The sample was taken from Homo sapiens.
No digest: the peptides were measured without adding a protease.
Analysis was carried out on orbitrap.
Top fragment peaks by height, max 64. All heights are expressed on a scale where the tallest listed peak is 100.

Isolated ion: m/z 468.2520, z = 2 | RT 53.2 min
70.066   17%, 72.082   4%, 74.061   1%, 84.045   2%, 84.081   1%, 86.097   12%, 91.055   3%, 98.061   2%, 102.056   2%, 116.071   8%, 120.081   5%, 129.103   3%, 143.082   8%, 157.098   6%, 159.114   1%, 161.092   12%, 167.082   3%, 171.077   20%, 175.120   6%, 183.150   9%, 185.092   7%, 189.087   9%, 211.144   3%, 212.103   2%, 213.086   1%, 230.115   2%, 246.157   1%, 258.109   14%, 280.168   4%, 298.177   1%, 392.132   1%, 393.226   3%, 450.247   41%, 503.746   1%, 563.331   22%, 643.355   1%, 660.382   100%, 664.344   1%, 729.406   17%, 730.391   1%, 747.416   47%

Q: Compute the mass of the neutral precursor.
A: 934.489 Da = 2 × (m/z − 1.00728).

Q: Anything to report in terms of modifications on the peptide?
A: No modification to report.

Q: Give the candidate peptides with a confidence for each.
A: STSPLGFAR
Est. probability: 99%

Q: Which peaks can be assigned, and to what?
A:
* 175.120 = y1
* 246.157 = y2
* 393.226 = y3
* 450.247 = y4
* 563.331 = y5
* 660.382 = y6
* 747.416 = y7
* 189.087 = b2
* 643.355 = y6-NH3
* 729.406 = y7-H2O
* 730.391 = y7-NH3
* 171.077 = b2-H2O
* 258.109 = b3-H2O
* 161.092 = a2
* 157.098 = internal SP-CO
* 167.082 = internal SP-H2O
* 183.150 = internal PL-CO
* 185.092 = internal SP
* 211.144 = internal PL
* 280.168 = internal SPL-H2O
* 298.177 = internal SPL
* 70.066 = immonium P
* 74.061 = immonium T
* 86.097 = immonium L/I
* 120.081 = immonium F

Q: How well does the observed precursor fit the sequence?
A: Referenced to the computed m/z of 468.2509, the error is +2.4 ppm.

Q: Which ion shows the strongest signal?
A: The annotation at m/z 660.382 is y6, which stands for the last 6 residues (PLGFAR), charge 1+.